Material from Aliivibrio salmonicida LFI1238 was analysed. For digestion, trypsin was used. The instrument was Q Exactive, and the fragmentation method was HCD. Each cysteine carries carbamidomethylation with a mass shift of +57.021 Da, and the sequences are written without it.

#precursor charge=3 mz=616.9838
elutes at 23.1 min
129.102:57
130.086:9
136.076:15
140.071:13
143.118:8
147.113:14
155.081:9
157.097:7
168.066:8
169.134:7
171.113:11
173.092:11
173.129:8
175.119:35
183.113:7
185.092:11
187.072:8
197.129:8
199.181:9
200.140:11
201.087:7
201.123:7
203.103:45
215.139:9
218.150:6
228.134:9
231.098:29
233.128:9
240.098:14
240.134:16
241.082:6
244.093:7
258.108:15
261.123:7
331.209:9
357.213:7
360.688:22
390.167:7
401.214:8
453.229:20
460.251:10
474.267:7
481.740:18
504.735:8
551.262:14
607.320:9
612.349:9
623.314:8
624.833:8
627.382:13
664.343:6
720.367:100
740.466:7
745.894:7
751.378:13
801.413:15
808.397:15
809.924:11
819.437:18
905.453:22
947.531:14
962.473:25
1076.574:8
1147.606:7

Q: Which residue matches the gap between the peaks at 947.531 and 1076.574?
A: The observed gap, 129.043, agrees with the residue mass of glutamate (E), 129.043.

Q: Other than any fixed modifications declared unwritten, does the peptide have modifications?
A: Modifications to report: none.

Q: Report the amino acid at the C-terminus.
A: Arginine, symbol R.

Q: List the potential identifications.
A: TEQELTAEKVPYEVGR
P(correct): 0.99
Not ruled out: none

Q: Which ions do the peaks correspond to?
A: 129.10 = internal-VG-CO, 136.08 = imm. Y, 155.08 = internal-TA-H2O, 157.10 = internal-VG, 169.13 = internal-VP-CO, 173.09 = internal-TA, 175.12 = y1, 197.13 = internal-VP, 201.09 = internal-AE, 203.10 = a2, 215.14 = internal-LT, 231.10 = b2, 233.13 = internal-PY-CO, 240.10 = internal-EQ-H2O, 258.11 = internal-EQ, 261.12 = internal-PY, 331.21 = y3, 357.21 = internal-EKV, 360.69 = y6^2, 390.17 = internal-PYE, 401.21 = y7-H2O^2, 460.25 = y4, 474.27 = y8^2, 623.31 = y5, 624.83 = y11^2, 720.37 = y6, 745.89 = y13^2, 809.92 = y14^2, 819.44 = y7, 947.53 = y8, 1076.57 = y9, 1147.61 = y10

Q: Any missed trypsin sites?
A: It contains 1, located after K9.

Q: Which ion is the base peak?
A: The peak at m/z 720.367 is y6: the last 6 residues (PYEVGR), charge 1+.

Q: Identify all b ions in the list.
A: b2.

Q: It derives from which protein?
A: Soluble pyridine nucleotide transhydrogenase (sthA, B6ENT7), residues 367 to 382.